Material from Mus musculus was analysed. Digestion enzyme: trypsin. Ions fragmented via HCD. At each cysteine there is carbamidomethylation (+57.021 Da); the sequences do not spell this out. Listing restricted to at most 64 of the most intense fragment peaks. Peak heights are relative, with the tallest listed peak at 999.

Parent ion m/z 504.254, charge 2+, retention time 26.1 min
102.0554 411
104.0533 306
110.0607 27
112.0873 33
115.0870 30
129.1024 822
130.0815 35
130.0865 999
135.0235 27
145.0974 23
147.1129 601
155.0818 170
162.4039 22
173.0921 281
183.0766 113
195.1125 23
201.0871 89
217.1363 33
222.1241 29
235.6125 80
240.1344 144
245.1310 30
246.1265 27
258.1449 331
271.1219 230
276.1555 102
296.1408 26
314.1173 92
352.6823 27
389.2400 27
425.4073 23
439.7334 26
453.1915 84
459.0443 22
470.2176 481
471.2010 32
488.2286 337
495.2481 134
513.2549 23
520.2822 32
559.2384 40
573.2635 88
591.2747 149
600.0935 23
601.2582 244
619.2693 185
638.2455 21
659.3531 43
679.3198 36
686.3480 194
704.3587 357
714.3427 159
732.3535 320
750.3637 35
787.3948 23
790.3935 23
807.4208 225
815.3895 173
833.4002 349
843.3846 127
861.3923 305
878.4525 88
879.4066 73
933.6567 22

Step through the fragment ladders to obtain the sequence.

The neutral mass calculated from the precursor m/z 504.254 and charge 2+ is 1006.493 Da.

The y-ion series, read from the C-terminus, with a start of 19.018 (water plus a proton):
y1 147.1129: +128.0951 = K
y2 276.1555: +129.0426 = E
y3 389.2400: +113.0845 = L/I
y4 520.2822: +131.0422 = M
y6 807.4208: +287.1386 = possibly M + R, or T + W (order not shown)
y7 878.4525: +71.0317 = A
Step from the final y ion to the whole peptide (MH+): 129.05 = E

Series: b; read from: N-terminus; start: a proton (1.007):
b2 201.0871: +200.0798 = possibly A + E (order not shown)
b4 488.2286: +287.1415 = possibly M + R, or T + W (order not shown)
b5 619.2693: +131.0407 = M
b6 732.3535: +113.0842 = L/I
b7 861.3923: +129.0388 = E
What remains between the final b ion and the whole peptide (MH+, less water)? 128.10 = K

The steps fix EA[287.1415]MLEK, where a mass stands for residues that they leave open. Any L could be I.

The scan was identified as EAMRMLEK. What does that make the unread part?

The gap of 287.1415 is MR, calculated 287.142.
Peptide mass: 1006.494 Da (calculated).

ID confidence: secure
Ion assignments: 102.06 a1, 104.05 imm M, 112.09 imm R-NH3, 129.10 y1-H2O, 130.09 y1-NH3, 147.11 y1, 173.09 a2, 183.08 b2-H2O, 201.09 b2, 217.14 int. ML-CO, 235.61 b4-H2O^2, 245.13 int. ML, 258.14 y2-H2O, 276.16 y2, 314.12 b3-H2O, 389.24 y3, 439.73 y7^2, 470.22 b4-H2O, 471.20 b4-NH3, 488.23 b4, 495.25 precursor-H2O^2, 520.28 y4, 591.27 a5, 601.26 b5-H2O, 619.27 b5, 659.35 y5-NH3, 704.36 a6, 714.34 b6-H2O, 732.35 b6, 790.39 y6-NH3, 807.42 y6, 833.40 a7, 843.38 b7-H2O, 861.39 b7, 878.45 y7